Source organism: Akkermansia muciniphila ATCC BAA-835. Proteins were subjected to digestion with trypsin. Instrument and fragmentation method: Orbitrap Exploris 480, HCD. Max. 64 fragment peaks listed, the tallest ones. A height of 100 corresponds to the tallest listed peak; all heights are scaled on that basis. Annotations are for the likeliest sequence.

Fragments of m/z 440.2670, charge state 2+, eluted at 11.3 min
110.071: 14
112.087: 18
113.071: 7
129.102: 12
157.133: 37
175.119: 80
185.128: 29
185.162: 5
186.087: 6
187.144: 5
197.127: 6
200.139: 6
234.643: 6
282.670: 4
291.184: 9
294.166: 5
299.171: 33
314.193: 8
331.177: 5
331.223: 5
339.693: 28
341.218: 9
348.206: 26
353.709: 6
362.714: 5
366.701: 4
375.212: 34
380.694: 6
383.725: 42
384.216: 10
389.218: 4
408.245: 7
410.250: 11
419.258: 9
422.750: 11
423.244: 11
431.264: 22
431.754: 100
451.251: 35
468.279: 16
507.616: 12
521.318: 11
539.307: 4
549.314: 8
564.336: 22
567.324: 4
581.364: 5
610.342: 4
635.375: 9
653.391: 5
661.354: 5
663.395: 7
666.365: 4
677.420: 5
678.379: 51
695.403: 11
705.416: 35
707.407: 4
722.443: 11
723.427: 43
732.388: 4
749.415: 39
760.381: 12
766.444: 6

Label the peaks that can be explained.
110.071 -> imm(H), 112.087 -> imm(R-NH3), 157.133 -> a2, 175.119 -> y1, 185.128 -> b2, 186.087 -> int AN, 282.670 -> y4-NH3 2+, 291.184 -> y4 2+, 294.166 -> int HR, 299.171 -> b3, 314.193 -> y2-NH3, 331.223 -> y2, 339.693 -> y5-NH3 2+, 348.206 -> y5 2+, 375.212 -> y6-NH3 2+, 383.725 -> y6 2+, 431.264 -> prec-H2O 2+, 431.754 -> prec-NH3 2+, 451.251 -> y3-NH3, 468.279 -> y3, 521.318 -> a5, 549.314 -> b5, 564.336 -> y4-NH3, 581.364 -> y4, 677.420 -> a6, 678.379 -> y5-NH3, 695.403 -> y5, 705.416 -> b6, 749.415 -> y6-NH3, 766.444 -> y6

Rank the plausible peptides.
LANLHRR
Posterior probability: 99%

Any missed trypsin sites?
The number of missed sites is 1: after R6.

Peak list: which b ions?
b2, b3, b5 and b6.